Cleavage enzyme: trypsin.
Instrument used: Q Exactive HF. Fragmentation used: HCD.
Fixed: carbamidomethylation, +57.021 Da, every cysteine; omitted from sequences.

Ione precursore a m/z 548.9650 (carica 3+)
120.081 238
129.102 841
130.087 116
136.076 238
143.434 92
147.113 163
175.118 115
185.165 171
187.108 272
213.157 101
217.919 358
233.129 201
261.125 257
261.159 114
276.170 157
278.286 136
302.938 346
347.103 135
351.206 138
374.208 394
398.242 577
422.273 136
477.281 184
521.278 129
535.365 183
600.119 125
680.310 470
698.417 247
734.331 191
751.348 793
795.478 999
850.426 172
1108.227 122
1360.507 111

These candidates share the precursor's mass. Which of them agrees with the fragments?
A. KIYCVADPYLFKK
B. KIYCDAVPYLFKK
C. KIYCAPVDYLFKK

KIYCDAVPYLFKK, option B. Number of matched b and y ions: 7 for A, 9 for B and 4 for C.

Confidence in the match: 99%
Explained peaks: 795.478: y6, 129.102: y1-18, 751.348: b6, 398.242: y6(2+), 680.310: b5, 374.208: internal-PYL, 261.125: internal-PY, 698.417: y5, 120.081: F immonium, 136.076: Y immonium, 233.129: internal-PY-28, 734.331: b6-17, 535.365: y4, 850.426: b7, 147.113: y1, 276.170: internal-FK, 422.273: y3, 347.103: internal-CDA, 521.278: internal-PYLF, 130.087: y1-17, 261.159: internal-LF